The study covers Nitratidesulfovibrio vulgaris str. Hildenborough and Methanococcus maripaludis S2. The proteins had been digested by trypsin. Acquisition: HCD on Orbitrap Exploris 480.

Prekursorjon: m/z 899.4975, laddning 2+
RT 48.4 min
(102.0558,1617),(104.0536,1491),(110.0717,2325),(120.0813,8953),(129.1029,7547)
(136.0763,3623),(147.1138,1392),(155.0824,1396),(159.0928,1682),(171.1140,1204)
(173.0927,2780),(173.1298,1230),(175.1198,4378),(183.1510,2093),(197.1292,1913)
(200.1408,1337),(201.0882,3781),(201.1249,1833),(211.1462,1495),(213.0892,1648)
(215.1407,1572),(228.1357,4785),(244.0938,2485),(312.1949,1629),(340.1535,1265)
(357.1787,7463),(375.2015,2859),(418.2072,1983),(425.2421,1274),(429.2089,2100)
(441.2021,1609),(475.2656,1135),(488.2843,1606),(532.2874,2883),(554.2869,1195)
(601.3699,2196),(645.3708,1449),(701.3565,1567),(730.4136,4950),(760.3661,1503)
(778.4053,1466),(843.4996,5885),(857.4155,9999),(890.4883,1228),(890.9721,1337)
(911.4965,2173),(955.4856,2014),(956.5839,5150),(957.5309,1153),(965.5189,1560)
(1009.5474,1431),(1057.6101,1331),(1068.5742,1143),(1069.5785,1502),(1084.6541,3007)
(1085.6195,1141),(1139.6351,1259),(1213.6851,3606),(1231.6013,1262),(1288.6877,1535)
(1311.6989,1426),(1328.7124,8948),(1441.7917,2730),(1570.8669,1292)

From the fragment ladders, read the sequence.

The uncharged mass of the precursor at m/z 899.4975 (2+) is 1796.980 Da.

The y-ion series, read from the C-terminus, with a start of 19.018 (water plus a proton):
y1 175.1198: +156.1020 = R
y3 375.2015: +200.0817 = a gap that could be A + E, or C + P
y4 488.2843: +113.0828 = L/I
y5 601.3699: +113.0856 = L/I
y6 730.4136: +129.0437 = E
y7 843.4996: +113.0860 = L/I
y8 956.5839: +113.0843 = L/I
y10 1213.6851: +257.1012 = a gap that could be A + W, or E + Q
y11 1328.7124: +115.0273 = D
y12 1441.7917: +113.0793 = L/I
Gap between the last y ion and the whole peptide (MH+): 356.20 = a stretch of undetermined residues

b series, reading in from the N-terminus, initial value a proton (1.007):
b2 228.1357: +227.1284 = a gap that could be A + R, or L/I + N, or Q + V
b3 357.1787: +129.0430 = E
b? 955.4856: +598.3069 = a stretch of undetermined residues

These singly charged ions give only part of the sequence: [227.1284 Da]ELD[257.1012 Da]LLELL[200.0817 Da]R. Each L may be isoleucine.

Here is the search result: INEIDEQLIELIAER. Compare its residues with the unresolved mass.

227.1284 Da is IN, whose residues add up to 227.127.
257.1012 Da is EQ, whose residues add up to 257.101.
200.0817 Da is AE, whose residues add up to 200.080.
Peptide mass: 1796.952 Da (calculated).

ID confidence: 0.90
Fragment annotation:
  102.0558 immonium E
  173.0927 AE-CO internal
  175.1198 y1
  200.1408 a2
  201.0882 AE internal
  228.1357 b2
  244.0938 NE internal
  340.1535 b3-NH3
  357.1787 b3
  375.2015 y3
  488.2843 y4
  601.3699 y5
  730.4136 y6
  843.4996 y7
  890.4883 precursor-H2O++
  890.9721 precursor-NH3++
  955.4856 b8
  956.5839 y8
  1213.6851 y10
  1328.7124 y11
  1441.7917 y12